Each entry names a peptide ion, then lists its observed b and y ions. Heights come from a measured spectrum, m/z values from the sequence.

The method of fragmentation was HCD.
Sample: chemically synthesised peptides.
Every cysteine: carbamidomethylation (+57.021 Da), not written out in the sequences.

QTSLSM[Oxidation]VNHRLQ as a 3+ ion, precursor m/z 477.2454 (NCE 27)
147.08 5 y(1)
230.11 4 b(2)
260.16 3 y(2)
277.16 3 y(4)++
334.19 3 y(5)++
383.72 4 y(6)++
416.26 6 y(3)
457.24 11 y(7)++
500.75 100 y(8)++
553.32 10 y(4)
557.30 24 y(9)++
600.81 61 y(10)++
642.33 3 b(11)++
651.34 13 y(11)++
667.36 16 y(5)
766.43 6 y(6)

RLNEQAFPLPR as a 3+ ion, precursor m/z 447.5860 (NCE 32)
175.12 5 y(1)
241.66 10 y(4)++
257.14 3 b(4)++
270.19 3 b(2)
272.17 17 y(2)
315.19 1 y(5)++
321.17 4 b(5)++
356.69 2 b(6)++
384.24 8 b(3)
385.26 6 y(3)
482.31 100 y(4)
513.28 15 b(4)
629.38 13 y(5)
641.34 25 b(5)
700.41 8 y(6)
712.37 41 b(6)
859.44 2 b(7)

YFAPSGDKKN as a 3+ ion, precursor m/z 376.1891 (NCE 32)
133.06 24 y(1)
261.16 24 y(2)
311.14 14 b(2)
324.67 7 y(6)++
373.20 100 y(7)++
389.25 24 y(3)
408.71 14 y(8)++
561.30 28 y(5)
648.33 93 y(6)
745.38 38 y(7)

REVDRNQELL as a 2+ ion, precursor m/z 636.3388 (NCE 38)
132.10 10 y(1)
245.19 11 y(2)
286.15 8 b(2)
328.68 20 b(5)++
385.22 7 b(3)
385.70 22 b(6)++
449.73 9 b(7)++
500.25 100 b(4)
514.25 46 b(8)++
570.79 10 b(9)++
770.39 7 b(6)
772.43 36 y(6)
887.46 6 y(7)
986.53 25 y(8)
1115.57 22 y(9)

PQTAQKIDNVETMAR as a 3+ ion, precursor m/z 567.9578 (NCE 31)
175.12 14 y(1)
226.12 60 b(2)
246.16 6 y(2)
327.17 16 b(3)
377.20 10 y(3)
384.22 10 b(7)++
398.20 8 b(4)
441.74 24 b(8)++
478.24 40 y(4)
498.76 6 b(9)++
526.26 16 b(5)
548.29 6 b(10)++
588.81 16 y(10)++
607.29 90 y(5)
652.84 8 y(11)++
654.36 12 b(6)
688.35 16 y(12)++
706.36 26 y(6)
738.88 100 y(13)++
802.91 28 y(14)++
820.40 30 y(7)
882.47 6 b(8)
935.43 48 y(8)
996.51 4 b(9)
1048.51 24 y(9)
1176.60 8 y(10)

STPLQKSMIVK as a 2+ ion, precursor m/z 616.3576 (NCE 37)
147.11 80 y(1)
189.09 33 b(2)
246.18 62 y(2)
359.27 11 y(3)
399.22 4 b(4)
473.79 22 y(8)++
490.31 13 y(4)
522.32 100 y(9)++
572.84 5 y(10)++
577.34 36 y(5)
655.38 4 b(6)
705.43 49 y(6)
833.49 65 y(7)
873.45 6 b(8)
946.58 45 y(8)
986.53 4 b(9)
1043.63 61 y(9)

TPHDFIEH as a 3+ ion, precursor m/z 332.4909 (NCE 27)
156.08 100 y(1)
226.10 5 b(4)++
285.12 26 y(2)
398.20 10 y(3)
399.18 74 y(6)++
447.71 35 y(7)++
451.19 5 b(4)
545.27 11 y(4)
598.26 3 b(5)
660.30 32 y(5)
797.36 15 y(6)

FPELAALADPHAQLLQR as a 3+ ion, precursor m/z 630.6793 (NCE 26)
245.13 3 b(2)
374.17 3 b(3)
433.25 4 y(7)++
481.78 100 y(8)++
487.26 2 b(4)
558.29 3 b(5)
574.81 3 y(10)++
629.33 3 b(6)
631.35 7 y(11)++
657.40 2 y(5)
666.87 10 y(12)++
702.39 11 y(13)++
728.44 6 y(6)
742.41 3 b(7)
758.93 7 y(14)++
813.45 2 b(8)
823.45 8 y(15)++
871.98 2 y(16)++
928.48 23 b(9)
962.55 3 y(8)

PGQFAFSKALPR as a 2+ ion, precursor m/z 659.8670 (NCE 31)
155.08 11 b(2)
175.12 18 y(1)
272.17 41 y(2)
283.14 100 b(3)
385.26 17 y(3)
430.21 24 b(4)
445.27 4 y(8)++
456.29 28 y(4)
501.25 23 b(5)
518.80 11 y(9)++
582.83 32 y(10)++
584.39 19 y(5)
611.34 60 y(11)++
648.31 11 b(6)
671.42 62 y(6)
735.35 5 b(7)
818.49 92 y(7)
863.44 6 b(8)
889.53 90 y(8)
934.48 8 b(9)
1036.59 76 y(9)
1047.56 16 b(10)
1164.65 10 y(10)
1221.67 17 y(11)

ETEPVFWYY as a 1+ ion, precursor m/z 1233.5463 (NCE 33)
182.08 6 y(1)
231.10 44 b(2)
345.14 100 y(2)
360.14 58 b(3)
457.19 23 b(4)
531.22 15 y(3)
556.26 80 b(5)
678.29 3 y(4)
703.33 33 b(6)
777.36 3 y(5)
874.41 13 y(6)
889.41 21 b(7)
1052.47 16 b(8)

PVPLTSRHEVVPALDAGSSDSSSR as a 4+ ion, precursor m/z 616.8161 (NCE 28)
175.12 7 y(1)
197.13 38 b(2)
262.15 3 y(2)
294.18 2 b(3)
319.64 4 y(6)++
349.18 8 y(3)
363.16 9 y(7)++
391.67 3 y(8)++
405.90 3 b(11)+++
407.27 2 b(4)
427.19 5 y(9)++
436.22 39 y(4)
438.25 3 b(12)+++
461.93 8 b(13)+++
484.70 3 y(10)++
509.28 6 b(9)++
537.97 47 b(15)+++
541.24 2 y(11)++
551.24 51 y(5)
558.81 23 b(10)++
561.65 9 b(16)+++
595.34 8 b(6)
608.35 66 b(11)++
625.29 10 y(13)++
638.27 65 y(6)
656.87 7 b(12)++
692.39 81 b(13)++
725.31 44 y(7)
748.93 22 b(14)++
751.45 2 b(7)
756.71 6 y(22)+++
782.33 90 y(8)
806.45 100 b(15)++
841.96 13 b(16)++
853.36 18 y(9)
870.48 18 b(17)++
888.51 1 b(8)
913.99 2 b(18)++
968.39 19 y(10)
1081.48 2 y(11)
1116.62 4 b(10)
1215.68 18 b(11)
1249.57 3 y(13)